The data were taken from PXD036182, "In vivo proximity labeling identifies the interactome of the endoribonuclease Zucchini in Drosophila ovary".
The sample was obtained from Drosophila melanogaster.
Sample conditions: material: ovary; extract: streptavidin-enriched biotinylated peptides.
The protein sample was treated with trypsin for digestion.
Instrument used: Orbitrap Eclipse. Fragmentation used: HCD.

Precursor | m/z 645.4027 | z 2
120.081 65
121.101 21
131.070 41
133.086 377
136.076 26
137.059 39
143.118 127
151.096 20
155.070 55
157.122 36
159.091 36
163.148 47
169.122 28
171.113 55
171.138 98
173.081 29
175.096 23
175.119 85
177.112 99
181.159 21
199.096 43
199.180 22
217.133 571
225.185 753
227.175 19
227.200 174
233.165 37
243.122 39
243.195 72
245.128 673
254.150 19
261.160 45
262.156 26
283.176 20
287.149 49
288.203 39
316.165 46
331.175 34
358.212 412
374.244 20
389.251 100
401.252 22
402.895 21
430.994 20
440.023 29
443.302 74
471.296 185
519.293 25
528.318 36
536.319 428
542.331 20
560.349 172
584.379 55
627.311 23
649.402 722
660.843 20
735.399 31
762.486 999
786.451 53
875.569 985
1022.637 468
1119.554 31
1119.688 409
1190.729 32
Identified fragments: {"imm(F)": 120.081, "a2": 143.118, "b2": 171.113, "y1": 175.119, "LL-CO internal": 199.180, "PF-CO internal": 217.133, "LL internal": 227.175, "FL-CO internal": 233.165, "PF internal": 245.128, "FL internal": 261.160, "y2": 288.203, "APF internal": 316.165, "PFL internal": 358.212, "FLL internal": 374.244, "y3": 389.251, "PFLL internal": 471.296, "y4-NH3": 519.293, "b5": 528.318, "y4": 536.319, "y9++": 560.349, "PFLLI internal": 584.379, "y5": 649.402, "y6": 762.486, "y7": 875.569, "y8": 1022.637, "y9": 1119.688, "y10": 1190.729}
Possible sequences:
1) VAPFLLIFTIR (99%)
Formula: C65H104N14O13
Calculated monoisotopic mass: 1288.7907 Da
Share of listed intensity explained: 73%
Bonds covered: 10 of 10
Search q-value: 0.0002
Order not shown by the fragments: none